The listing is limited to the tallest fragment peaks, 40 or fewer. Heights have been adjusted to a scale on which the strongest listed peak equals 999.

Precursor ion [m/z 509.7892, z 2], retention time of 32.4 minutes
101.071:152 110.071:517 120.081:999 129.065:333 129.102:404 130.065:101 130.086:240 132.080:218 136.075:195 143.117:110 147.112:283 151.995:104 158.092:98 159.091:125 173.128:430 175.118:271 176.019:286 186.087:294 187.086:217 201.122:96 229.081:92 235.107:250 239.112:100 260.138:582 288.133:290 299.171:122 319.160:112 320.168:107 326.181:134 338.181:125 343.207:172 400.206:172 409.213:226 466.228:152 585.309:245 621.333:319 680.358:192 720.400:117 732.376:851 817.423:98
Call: [Carbamidomethyl]-AGIVPVSYR
Reliability: moderate, 80%
Runners-up: other [very weak, 20%]
Annotation: 101.071 [a1]; 129.065 [b1]; 136.075 [imm. Y]; 158.092 [a2]; 175.118 [y1]; 186.087 [b2]; 299.171 [b3]; 320.168 [y2-18]; 338.181 [y2]; 621.333 [y5]; 720.400 [y6]

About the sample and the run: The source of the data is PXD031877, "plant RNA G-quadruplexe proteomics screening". The origin of the sample is Arabidopsis thaliana. Recorded for this sample: material: 7-day-old seedling lysate. The proteins had been digested by trypsin. Source instrument: Q Exactive HF-X.